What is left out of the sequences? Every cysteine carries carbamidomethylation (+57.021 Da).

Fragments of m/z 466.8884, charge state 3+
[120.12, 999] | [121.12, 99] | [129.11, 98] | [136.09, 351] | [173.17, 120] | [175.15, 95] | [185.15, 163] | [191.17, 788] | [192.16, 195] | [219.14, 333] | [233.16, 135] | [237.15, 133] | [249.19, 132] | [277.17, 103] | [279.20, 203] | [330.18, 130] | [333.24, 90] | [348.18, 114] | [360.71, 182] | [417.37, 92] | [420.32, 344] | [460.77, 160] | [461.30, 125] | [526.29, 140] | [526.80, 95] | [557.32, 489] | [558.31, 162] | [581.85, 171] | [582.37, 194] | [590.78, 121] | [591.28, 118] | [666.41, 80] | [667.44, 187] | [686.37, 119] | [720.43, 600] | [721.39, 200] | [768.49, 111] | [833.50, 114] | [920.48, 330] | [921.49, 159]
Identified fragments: {"y1 +R": 175.15, "y3 +SA": 333.24, "y4 +S": 420.32, "y5 +H": 557.32, "y6 +Y": 720.43, "y6 2+": 360.71, "y7 +I": 833.50, "y7 2+": 417.37, "y8 +S": 920.48, "y8 2+": 460.77, "y9 2+ +M": 526.29, "y10 2+ +E": 590.78, "b2 +AF": 219.14, "b3 +E": 348.18, "y10-H2O 2+": 581.85, "b3-H2O": 330.18, "a2": 191.17, "Imm-F": 120.12, "Imm-Y": 136.09, "y5 isotope": 558.31, "y6 isotope": 721.39, "y8 isotope": 921.49}
Rank 1: AFEMSIYHSSAR
Confidence: 0.99
Runners-up: -
Mods: none
Formula: C61H91N17O19S
Calculated mass: 1397.6398 Da
Precursor mass error: +2.6 ppm
Protein match: H(+)-transporting two-sector ATPase (Nmar_1700, A9A2R9)
Location: 283-294
Protein's organism: Nitrosopumilus maritimus
Stretches of unproven order: A1-F2, S10-A11

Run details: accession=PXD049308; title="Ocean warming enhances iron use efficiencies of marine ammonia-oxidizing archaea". The biological source of the sample is Nitrosopumilus maritimus SCM1. Sample conditions: strain: SCM1; material: whole cells; medium: trace metal clean medium with 1 mM ammonia. Digestion enzyme: trypsin. The instrument was Orbitrap Fusion. Fragment tolerance: 0.5 m/z.